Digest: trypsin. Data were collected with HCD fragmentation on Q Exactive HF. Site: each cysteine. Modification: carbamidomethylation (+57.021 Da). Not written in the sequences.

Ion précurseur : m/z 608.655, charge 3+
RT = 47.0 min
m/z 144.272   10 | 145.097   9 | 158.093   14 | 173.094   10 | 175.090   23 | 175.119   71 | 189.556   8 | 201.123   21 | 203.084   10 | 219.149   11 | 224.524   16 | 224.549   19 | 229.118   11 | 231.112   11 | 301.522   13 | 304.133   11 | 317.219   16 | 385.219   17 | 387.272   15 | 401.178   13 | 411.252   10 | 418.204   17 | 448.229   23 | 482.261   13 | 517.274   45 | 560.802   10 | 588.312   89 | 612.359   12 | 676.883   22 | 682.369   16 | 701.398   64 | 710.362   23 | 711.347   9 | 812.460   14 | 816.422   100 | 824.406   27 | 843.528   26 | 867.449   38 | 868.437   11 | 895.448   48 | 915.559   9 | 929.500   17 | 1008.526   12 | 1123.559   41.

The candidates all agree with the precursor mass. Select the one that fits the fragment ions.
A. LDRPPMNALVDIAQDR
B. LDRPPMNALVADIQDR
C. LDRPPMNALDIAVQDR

C
Match counts for b and y ions: 11 for A, 11 for B and 15 for C.

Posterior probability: 0.99
Annotated peaks: y1-NH3 = 158.093; y1 = 175.119; a2 = 201.123; b2 = 229.118; b3 = 385.219; y3-NH3 = 401.178; y3 = 418.204; b8(2+) = 448.229; y4 = 517.274; y5 = 588.312; a6 = 682.369; y6 = 701.398; b6 = 710.362; y7 = 816.422; b7 = 824.406; a8 = 867.449; b8 = 895.448; y8 = 929.500; b9 = 1008.526; b10 = 1123.559